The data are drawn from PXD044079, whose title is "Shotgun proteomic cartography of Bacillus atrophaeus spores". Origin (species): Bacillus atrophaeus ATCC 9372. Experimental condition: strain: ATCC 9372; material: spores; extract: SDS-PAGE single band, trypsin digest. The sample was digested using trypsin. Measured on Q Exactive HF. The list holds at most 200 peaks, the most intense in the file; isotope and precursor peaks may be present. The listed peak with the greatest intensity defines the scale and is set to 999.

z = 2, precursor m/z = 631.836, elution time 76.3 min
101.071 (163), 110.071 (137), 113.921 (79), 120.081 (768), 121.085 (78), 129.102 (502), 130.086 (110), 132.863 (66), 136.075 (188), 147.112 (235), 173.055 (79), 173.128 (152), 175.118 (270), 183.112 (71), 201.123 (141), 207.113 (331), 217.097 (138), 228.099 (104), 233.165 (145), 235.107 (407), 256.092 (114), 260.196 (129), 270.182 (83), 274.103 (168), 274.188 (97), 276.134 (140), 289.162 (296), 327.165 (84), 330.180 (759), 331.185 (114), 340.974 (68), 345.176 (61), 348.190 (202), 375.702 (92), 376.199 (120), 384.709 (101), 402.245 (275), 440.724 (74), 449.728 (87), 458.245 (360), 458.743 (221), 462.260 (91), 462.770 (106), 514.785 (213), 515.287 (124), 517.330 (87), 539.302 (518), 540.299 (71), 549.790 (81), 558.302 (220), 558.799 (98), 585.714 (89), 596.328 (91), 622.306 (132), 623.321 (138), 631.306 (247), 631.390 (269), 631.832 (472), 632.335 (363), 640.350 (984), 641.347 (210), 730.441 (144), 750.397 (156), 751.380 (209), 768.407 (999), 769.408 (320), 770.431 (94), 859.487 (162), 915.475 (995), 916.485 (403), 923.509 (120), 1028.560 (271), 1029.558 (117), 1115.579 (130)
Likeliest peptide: FSLFQTHLNR, probability 99%
Modified residues: none | Chemical formula: C58H87N17O15 | Calculated monoisotopic mass: 1261.6568 Da | Bonds covered: 9 of 9 | Source protein: RNA 2',3'-cyclic phosphodiesterase (BATR1942_12785, A0ABN3ZGZ5) | Protein positions: 161-170
What each peak is:
ion	m/z
immonium Q	101.071
immonium H	110.071
immonium F	120.081
immonium F isotope	121.085
internal-SL-CO	173.128
y1	175.118
internal-SL-H2O	183.112
internal-SL	201.123
a2	207.113
b2-H2O	217.097
b2	235.107
internal-FQ	276.134
y2	289.162
b3-H2O	330.180
b3-H2O isotope	331.185
b3	348.190
y6-H2O^2+	375.702
y6-NH3^2+	376.199
y6^2+	384.709
y3	402.245
y7-NH3^2+	449.728
y7^2+	458.245
y7^2+ isotope	458.743
y8^2+	514.785
y8^2+ isotope	515.287
y4	539.302
y9-NH3^2+	549.790
y9^2+	558.302
y9^2+ isotope	558.799
b5	623.321
precursor^2+	631.832
precursor^2+ isotope	632.335
y5	640.350
y5 isotope	641.347
y6-H2O	750.397
y6-NH3	751.380
y6	768.407
y6 isotope	769.408
y7	915.475
y7 isotope	916.485
y8	1028.560
y8 isotope	1029.558
y9	1115.579